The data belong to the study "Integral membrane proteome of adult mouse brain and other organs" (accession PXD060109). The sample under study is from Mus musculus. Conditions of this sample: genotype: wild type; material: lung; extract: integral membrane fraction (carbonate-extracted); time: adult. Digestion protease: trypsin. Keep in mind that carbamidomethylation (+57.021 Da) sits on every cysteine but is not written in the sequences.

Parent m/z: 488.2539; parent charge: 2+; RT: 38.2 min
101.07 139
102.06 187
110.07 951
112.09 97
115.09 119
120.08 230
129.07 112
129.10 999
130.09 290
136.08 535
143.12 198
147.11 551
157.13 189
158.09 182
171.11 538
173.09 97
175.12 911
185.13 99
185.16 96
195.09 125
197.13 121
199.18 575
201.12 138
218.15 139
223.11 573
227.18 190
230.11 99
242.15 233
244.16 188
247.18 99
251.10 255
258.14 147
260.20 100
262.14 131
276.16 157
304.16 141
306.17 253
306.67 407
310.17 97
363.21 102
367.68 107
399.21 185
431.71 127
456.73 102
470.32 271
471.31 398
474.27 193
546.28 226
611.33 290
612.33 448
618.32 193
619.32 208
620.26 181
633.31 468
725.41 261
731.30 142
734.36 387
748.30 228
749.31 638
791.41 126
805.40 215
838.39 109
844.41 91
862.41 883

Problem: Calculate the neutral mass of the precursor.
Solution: By the relation M = (m/z − 1.00728) × 2, M is 974.493 Da.

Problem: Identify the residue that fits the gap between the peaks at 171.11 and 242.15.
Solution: The step is 71.04; alanine (A) has residue mass 71.04 and matches it.

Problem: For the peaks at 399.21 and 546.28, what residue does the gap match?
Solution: It works out to 147.07, which fits phenylalanine (F) (residue mass 147.07).

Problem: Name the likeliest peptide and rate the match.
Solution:
  IGATSFSHR (confident)

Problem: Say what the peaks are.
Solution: 175.12 (y1), 399.21 (y3), 546.28 (y4), 633.31 (y5), 734.36 (y6), 367.68 (y6^2+), 805.40 (y7), 862.41 (y8), 431.71 (y8^2+), 171.11 (b2), 242.15 (b3), 158.09 (y1-NH3), 844.41 (y8-H2O), 143.12 (a2), 230.11 (GAT internal), 110.07 (imm. H), 112.09 (imm. R-NH3), 120.08 (imm. F)

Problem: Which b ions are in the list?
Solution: b2 and b3.

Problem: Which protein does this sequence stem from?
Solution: LIM domain only 7 (Lmo7, A0AAQ4VMW3), residues 1481 to 1489.

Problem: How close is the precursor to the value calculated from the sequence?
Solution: Calc. m/z 488.2540, error -0.1 ppm.